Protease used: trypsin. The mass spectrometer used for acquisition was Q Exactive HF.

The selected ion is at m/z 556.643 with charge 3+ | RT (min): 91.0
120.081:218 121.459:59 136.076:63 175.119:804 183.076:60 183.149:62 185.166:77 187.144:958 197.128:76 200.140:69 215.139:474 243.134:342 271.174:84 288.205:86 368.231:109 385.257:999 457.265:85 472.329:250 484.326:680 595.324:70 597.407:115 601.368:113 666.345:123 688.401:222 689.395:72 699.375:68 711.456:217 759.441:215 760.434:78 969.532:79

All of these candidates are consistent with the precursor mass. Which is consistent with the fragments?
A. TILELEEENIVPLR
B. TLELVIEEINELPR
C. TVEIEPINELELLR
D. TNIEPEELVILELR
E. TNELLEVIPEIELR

A, i.e. TILELEEENIVPLR.

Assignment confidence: 99%
Fragment annotation:
175.119  y1
187.144  a2
197.128  b2-H2O
215.139  b2
243.134  internal LE
271.174  y2-NH3
288.205  y2
368.231  y3-NH3
385.257  y3
457.265  b4
484.326  y4
597.407  y5
711.456  y6
969.532  y8
Apparently also in the isolation window: APSPELALEASEAIIR (3+), giving y5 601.368, b7 666.345, y6 688.401, y7 759.441